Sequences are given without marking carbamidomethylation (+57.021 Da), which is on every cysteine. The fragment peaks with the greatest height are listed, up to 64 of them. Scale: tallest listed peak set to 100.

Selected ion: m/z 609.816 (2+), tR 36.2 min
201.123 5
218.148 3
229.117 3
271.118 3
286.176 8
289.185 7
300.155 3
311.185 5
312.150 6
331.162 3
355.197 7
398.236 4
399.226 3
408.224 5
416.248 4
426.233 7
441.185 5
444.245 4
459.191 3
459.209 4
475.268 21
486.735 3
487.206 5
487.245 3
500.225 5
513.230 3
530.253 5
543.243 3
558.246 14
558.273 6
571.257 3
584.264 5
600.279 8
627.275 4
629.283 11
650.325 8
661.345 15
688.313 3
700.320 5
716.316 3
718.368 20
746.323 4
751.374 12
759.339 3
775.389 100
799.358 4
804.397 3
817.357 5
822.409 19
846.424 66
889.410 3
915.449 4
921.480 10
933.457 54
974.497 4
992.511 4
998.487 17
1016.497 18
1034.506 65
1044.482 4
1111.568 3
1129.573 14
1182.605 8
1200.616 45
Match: ALTSAGGWWAAK
Match confidence: 99%
Mods: none
Chemical formula: C57H83N15O15
Calculated mass: 1217.6193 Da
Explained intensity: 60%
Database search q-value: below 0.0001
Neutral mass: 1217.617 Da
Residues the ladder does not order: A1-L2, A11-K12
Matched peaks:
775.389	y7
846.424	y8
1034.506	y10
933.457	y9
475.268	y4
718.368	y6
1016.497	y10-18
661.345	y5
1129.573	y11-18
286.176	b3
289.185	y3
426.233	b5-18
355.197	b4-18
201.123	y2-17
487.206	internal GGWW
416.248	a5
915.449	y9-18
444.245	b5
218.148	y2

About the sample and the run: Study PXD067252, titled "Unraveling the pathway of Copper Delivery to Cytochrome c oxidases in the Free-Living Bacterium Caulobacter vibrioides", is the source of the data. The origin of the sample is Caulobacter vibrioides NA1000. Sample details: strain: NA1000; material: whole cells. The proteins had been digested by trypsin. Spectra were acquired on timsTOF Pro.